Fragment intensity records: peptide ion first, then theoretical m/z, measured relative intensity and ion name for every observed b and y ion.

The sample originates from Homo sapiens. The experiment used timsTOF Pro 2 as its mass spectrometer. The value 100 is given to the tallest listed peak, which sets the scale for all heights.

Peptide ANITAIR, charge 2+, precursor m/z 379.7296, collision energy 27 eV
288.203 25 y2
359.240 49 y3
400.219 16 b4
460.288 53 y4
573.372 100 y5
687.415 19 y6

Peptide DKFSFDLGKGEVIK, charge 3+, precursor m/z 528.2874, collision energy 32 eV
244.129 47 b2
260.197 44 y2
313.153 36 b5^2+
359.265 21 y3
365.727 29 y7^2+
391.198 30 b3
422.269 36 y8^2+
478.230 34 b4
479.782 35 y9^2+
488.308 10 y4
519.766 25 b9^2+
545.329 39 y5
548.277 14 b10^2+
553.316 21 y10^2+
596.832 39 y11^2+
612.798 56 b11^2+
625.298 28 b5
662.333 64 b12^2+
670.366 50 y12^2+
673.424 17 y6
730.446 100 y7
734.414 12 y13^2+
740.325 82 b6
843.530 8 y8
853.409 17 b7
910.430 5 b8
958.557 42 y9
1038.526 12 b9
1095.547 30 b10
1105.625 16 y10
1192.657 20 y11
1224.589 19 b11
1323.658 13 b12

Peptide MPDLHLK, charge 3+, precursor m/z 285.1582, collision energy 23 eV
260.197 100 y2
344.127 40 b3
397.256 62 y3
510.340 47 y4
625.367 47 y5

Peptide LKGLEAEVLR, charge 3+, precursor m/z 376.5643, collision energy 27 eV
271.171 32 b5^2+
288.203 44 y2
387.271 100 y3
516.314 33 y4
541.334 32 b5
587.351 50 y5
612.372 42 b6
886.499 38 y8

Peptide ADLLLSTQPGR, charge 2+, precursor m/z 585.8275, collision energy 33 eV
300.155 99 b3
329.193 42 y3
413.239 39 b4
558.299 55 y5
613.356 31 b6
645.331 40 y6
714.403 35 b7
758.416 100 y7
842.462 24 b8
871.500 45 y8
984.584 9 y9

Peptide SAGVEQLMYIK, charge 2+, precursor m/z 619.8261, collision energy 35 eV
260.197 67 y2
423.260 64 y3
554.301 67 y4
572.267 100 b6
667.385 52 y5
685.352 64 b7
795.443 47 y6
924.486 52 y7
1080.576 73 y9

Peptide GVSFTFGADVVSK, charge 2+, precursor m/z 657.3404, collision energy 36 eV
333.213 16 y3
432.282 11 y4
492.245 21 b5
547.309 24 y5
618.346 14 y6
639.314 13 b6
675.367 100 y7
767.372 11 b8
822.436 64 y8
923.483 34 y9
1070.552 21 y10
1157.584 17 y11

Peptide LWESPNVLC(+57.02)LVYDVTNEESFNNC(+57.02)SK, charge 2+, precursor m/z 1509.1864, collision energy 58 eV
508.218 100 y4
516.245 75 b4
622.261 51 y5
985.404 62 y8
1212.608 23 b10
1228.490 69 y10

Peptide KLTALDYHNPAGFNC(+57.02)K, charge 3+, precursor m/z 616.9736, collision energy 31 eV
343.234 85 b3
471.756 56 b8^2+
528.777 63 b9^2+
604.269 59 y10^2+
625.276 62 y5
642.382 30 b6
696.313 33 y6
793.366 100 y7
804.367 76 y14^2+
805.445 13 b7
860.909 53 y15^2+
907.409 75 y8
942.504 35 b8

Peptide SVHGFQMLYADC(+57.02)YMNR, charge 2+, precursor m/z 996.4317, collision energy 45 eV
324.167 65 b3
381.188 44 b4
656.315 41 b6
743.296 100 y5
900.440 49 b8
929.360 35 y7
1092.424 12 y8
1205.508 19 y9
1336.548 33 y10
1464.607 43 y11
1668.697 41 y13

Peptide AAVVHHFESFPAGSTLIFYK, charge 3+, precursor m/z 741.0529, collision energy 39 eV
310.176 28 y2
341.218 40 b4
381.706 39 b7^2+
436.250 29 y7^2+
446.227 41 b8^2+
457.245 50 y3
478.277 17 b5
489.743 45 b9^2+
500.279 31 y9^2+
548.805 100 y10^2+
563.277 44 b10^2+
570.329 25 y4
611.804 41 b11^2+
615.336 35 b6
622.340 31 y11^2+
647.322 17 b12^2+
683.413 10 y5
730.377 19 y13^2+
762.405 30 b7
769.873 24 b15^2+
784.460 32 y6
826.415 33 b16^2+
871.492 42 y7
872.441 33 y15^2+
891.447 28 b8
928.514 59 y8
940.970 35 y16^2+
956.491 48 b18^2+
978.479 50 b9
999.551 41 y9
1075.557 4 y19^2+
1096.604 79 y10
1125.548 27 b10
1243.672 14 y11
1330.704 3 y12

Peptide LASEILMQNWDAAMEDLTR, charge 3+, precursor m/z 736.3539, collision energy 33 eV
389.251 61 y3
401.203 90 b4
504.278 79 y4
514.287 99 b5
627.371 63 b6
633.320 66 y5
725.325 39 y12^2+
758.412 68 b7
764.361 100 y6
790.845 79 y13^2+
835.398 86 y7
886.470 38 b8
906.435 69 y8
1000.513 73 b9
1021.462 56 y9
1186.593 50 b10
1207.541 72 y10
1321.584 29 y11
1372.657 12 b12
1574.734 6 b14

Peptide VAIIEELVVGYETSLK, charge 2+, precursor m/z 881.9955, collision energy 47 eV
284.197 45 b3
347.229 1 y3
397.281 13 b4
448.277 14 y4
526.324 12 b5
577.319 18 y5
655.366 11 b6
740.383 26 y6
768.450 24 b7
797.404 100 y7
867.519 14 b8
896.472 51 y8
966.587 11 b9
995.541 24 y9
1023.608 11 b10
1108.625 5 y10
1186.672 8 b11
1237.667 13 y11
1315.714 6 b12
1366.710 13 y12
1479.794 7 y13

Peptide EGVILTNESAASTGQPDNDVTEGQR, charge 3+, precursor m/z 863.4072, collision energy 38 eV
489.242 57 y4
565.757 100 y10^2+
590.289 46 y5
629.787 34 y11^2+
689.358 70 y6
708.821 35 y13^2+
804.385 49 y7
918.428 39 y8
931.412 47 y18^2+
943.473 48 b9
1014.510 87 b10
1033.454 40 y9
1085.547 12 b11
1095.499 92 y21^2+
1130.507 70 y10
1172.579 44 b12